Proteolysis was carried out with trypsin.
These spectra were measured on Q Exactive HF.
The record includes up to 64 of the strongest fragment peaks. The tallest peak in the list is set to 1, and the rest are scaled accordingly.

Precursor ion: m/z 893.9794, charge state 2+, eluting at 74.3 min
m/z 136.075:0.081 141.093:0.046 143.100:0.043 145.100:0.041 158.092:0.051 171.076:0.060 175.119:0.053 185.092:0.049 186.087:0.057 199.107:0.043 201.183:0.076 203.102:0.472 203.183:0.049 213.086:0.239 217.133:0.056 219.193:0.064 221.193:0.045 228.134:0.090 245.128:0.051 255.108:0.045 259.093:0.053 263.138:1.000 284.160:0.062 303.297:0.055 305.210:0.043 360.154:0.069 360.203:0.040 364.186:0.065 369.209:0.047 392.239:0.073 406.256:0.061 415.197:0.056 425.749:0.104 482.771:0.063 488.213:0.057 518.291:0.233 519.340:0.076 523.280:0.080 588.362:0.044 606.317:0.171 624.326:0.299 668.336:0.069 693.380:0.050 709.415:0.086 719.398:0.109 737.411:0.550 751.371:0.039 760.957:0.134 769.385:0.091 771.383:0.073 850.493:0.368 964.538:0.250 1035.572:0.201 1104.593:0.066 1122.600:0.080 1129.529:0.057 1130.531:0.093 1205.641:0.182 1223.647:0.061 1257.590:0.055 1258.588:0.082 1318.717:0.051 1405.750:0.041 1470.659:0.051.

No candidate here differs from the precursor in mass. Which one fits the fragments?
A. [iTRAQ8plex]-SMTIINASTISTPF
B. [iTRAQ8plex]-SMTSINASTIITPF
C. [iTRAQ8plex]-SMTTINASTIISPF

Choose A, [iTRAQ8plex]-SMTIINASTISTPF. b and y ions that find a matching peak: 11 for A, 5 for B and 4 for C.

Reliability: 99%
Peak assignments: 158.092 (internal-NA-CO), 186.087 (internal-NA), 199.107 (internal-TP), 228.134 (internal-IN), 245.128 (y2-H2O), 263.138 (y2), 305.210 (tag ion), 364.186 (y3), 392.239 (b1), 523.280 (b2), 606.317 (b3-H2O), 624.326 (b3), 709.415 (a4), 719.398 (b4-H2O), 737.411 (b4), 850.493 (b5), 964.538 (b6), 1035.572 (b7), 1104.593 (b8-H2O), 1122.600 (b8), 1205.641 (b9-H2O), 1223.647 (b9), 1318.717 (b10-H2O), 1405.750 (b11-H2O)